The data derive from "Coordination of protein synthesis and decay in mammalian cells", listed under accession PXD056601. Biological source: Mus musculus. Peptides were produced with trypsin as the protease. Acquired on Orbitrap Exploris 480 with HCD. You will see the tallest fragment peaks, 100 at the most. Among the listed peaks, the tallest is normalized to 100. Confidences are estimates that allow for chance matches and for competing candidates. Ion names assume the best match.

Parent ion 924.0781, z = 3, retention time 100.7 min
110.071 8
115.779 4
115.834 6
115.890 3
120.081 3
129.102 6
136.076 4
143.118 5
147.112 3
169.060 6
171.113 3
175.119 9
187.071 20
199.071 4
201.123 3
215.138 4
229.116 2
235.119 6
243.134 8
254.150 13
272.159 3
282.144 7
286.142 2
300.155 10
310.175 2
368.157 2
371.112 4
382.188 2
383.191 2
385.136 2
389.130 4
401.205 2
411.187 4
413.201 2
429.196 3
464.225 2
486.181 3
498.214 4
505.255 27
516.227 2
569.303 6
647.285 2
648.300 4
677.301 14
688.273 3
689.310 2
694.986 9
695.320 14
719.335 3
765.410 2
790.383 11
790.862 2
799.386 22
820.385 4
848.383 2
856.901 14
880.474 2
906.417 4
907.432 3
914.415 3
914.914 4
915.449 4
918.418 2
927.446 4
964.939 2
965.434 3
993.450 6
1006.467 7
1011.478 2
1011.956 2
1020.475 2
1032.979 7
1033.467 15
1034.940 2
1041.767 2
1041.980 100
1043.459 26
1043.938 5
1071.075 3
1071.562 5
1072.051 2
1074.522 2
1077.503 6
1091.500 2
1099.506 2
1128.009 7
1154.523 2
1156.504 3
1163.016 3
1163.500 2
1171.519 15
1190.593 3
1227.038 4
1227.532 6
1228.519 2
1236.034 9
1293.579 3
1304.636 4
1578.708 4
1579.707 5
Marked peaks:
175.119,y1 +R
505.255,y4 +AMQ
677.301,y6 +GD
790.383,y7 +L
927.446,y8 +H
464.225,y8^2
1074.522,y9 +F
799.386,y13^2
856.901,y14^2 +D
914.415,y15^2 +D
964.939,y16^2 +T
993.450,y17^2 +G
1041.980,y18^2 +P
1128.009,y20^2 +GD
1171.519,y21^2 +S
1236.034,y22^2 +E
187.071,b2 +EG
300.155,b3 +I
429.196,b4 +E
516.227,b5 +S
688.273,b7 +GD
848.383,y14-NH3^2
1032.979,y18-H2O^2
1033.467,y18-NH3^2
1163.016,y21-NH3^2
1227.038,y22-H2O^2
1227.532,y22-NH3^2
169.060,b2-H2O
282.144,b3-H2O
411.187,b4-H2O
498.214,b5-H2O
272.159,a3
401.205,a4
143.118,internal-GI-CO
171.113,internal-GI
215.138,internal-IE-CO
243.134,internal-IE
286.142,internal-LGD
389.130,internal-ESGD
486.181,internal-PGTDD
110.071,imm. H
120.081,imm. F
136.076,imm. Y
914.914,y15^2 13C
965.434,y16^2 13C
Proposed peptide: EGIESGDPGTDDGRFYFHLGDAMQR
Confidence in the match: confident
Mods: none; Formula: C118H172N34O42S; Bonds covered: 16 of 24; Protein's organism: Mus musculus; Order not shown by the fragments: E1-G2, G6-D7, G13-Y16, G20-D21, A22-Q24